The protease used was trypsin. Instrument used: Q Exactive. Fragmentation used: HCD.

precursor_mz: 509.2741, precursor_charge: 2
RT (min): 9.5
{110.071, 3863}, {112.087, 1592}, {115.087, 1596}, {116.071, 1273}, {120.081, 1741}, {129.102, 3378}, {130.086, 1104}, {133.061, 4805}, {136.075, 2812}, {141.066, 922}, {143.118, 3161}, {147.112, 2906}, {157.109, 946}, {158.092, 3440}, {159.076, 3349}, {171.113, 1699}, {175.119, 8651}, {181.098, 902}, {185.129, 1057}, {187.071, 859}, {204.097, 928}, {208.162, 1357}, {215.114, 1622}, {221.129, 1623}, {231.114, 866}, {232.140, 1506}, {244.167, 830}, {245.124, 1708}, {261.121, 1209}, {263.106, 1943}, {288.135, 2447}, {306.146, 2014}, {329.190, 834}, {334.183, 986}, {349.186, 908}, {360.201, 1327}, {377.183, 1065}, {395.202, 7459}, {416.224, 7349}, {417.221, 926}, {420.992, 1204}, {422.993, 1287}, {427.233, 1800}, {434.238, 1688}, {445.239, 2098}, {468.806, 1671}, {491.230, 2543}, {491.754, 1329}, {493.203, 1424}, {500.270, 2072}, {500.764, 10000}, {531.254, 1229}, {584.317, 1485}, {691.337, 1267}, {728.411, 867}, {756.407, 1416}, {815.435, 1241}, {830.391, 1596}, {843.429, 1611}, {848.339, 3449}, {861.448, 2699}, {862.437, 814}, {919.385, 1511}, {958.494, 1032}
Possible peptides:
1. RGLQETASR: probable
Modified residues: none | Elemental formula: C40H72N16O15 | Precursor error: -2.6 ppm | Explained intensity: 36% | Backbone bonds with an ion: 5 of 8 | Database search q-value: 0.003 | Neutral mass: 1016.534 Da
Matched peaks: imm. R-17 = 112.087; y1-18 = 157.109; y1-17 = 158.092; y1 = 175.119; y2-17 = 245.124; b6-18^2 = 334.183; y4-18 = 416.224; y4 = 434.238; prec-18^2 = 500.270; prec-17^2 = 500.764; b5 = 584.317; y6 = 691.337; a7 = 728.411; b7 = 756.407; a8 = 815.435; b8 = 843.429; y8 = 861.448